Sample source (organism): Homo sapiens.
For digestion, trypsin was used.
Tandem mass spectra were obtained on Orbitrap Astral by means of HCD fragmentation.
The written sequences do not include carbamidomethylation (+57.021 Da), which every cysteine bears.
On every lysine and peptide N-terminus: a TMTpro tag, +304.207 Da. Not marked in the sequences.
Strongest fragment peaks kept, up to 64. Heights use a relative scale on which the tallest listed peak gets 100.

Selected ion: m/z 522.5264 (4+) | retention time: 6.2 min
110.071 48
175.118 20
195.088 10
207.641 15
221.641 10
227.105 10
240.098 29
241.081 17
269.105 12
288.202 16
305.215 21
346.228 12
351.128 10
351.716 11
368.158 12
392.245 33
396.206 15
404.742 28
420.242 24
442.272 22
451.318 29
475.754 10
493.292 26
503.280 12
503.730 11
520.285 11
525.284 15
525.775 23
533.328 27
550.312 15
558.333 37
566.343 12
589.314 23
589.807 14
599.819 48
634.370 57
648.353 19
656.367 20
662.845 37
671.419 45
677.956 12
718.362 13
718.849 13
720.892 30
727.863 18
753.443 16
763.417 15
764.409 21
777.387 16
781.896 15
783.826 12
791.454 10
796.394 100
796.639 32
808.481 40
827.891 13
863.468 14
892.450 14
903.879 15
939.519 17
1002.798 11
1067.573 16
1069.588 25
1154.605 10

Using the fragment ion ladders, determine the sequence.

From precursor m/z 522.5264 and charge 4+, the neutral mass comes to 2086.076 Da.

y-ion series, C-terminus onward, starting at 19.018 (water plus a proton):
y1 175.118: +156.100 = R
y2 288.202: +113.084 = L/I
y? 558.333: +270.131 = possibly N + R
y? 671.419: +113.086 = L/I
y? 808.481: +137.062 = H
y? 939.519: +131.038 = M
y? 1067.573: +128.054 = Q
Spacing between the final y ion and MH+: 1019.51 = a gap of unknown composition

b series, read from the N-terminus, beginning at a proton (1.007):
b1 392.245: +391.238 = S with the terminal +304.21
b3 634.370: +242.125 = possibly E + L/I
b4 763.417: +129.047 = E
b5 892.450: +129.033 = E

From b 892.450, y 1067.573 and the neutral mass: 128.07 = Q

The steps fix S[242.125 Da]EEQQMHL[270.131 Da]LR, where a mass stands for residues that they leave open. Each L may be isoleucine.

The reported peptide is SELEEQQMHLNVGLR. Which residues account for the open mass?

242.125: EL, 242.127 by calculation
270.131: NVG, 270.133 by calculation
Its calculated mass is 2086.080 Da, and the precursor gives 2086.076.

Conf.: 99%
Identified fragments: y1 (175.118) | y2 (288.202) | y5 (558.333) | y6 (671.419) | y7 (808.481) | y7 2+ (404.742) | y8 (939.519) | y9 (1067.573) | y11 2+ (662.845) | b1 (392.245) | b3 (634.370) | b4 (763.417) | b5 (892.450) | y7-NH3 (791.454) | y9-NH3 2+ (525.775) | y10-NH3 2+ (589.807) | y12-H2O 2+ (718.362) | y12-NH3 2+ (718.849) | b2-H2O (503.280) | a2 (493.292) | immonium H (110.071) | whole tag (305.215)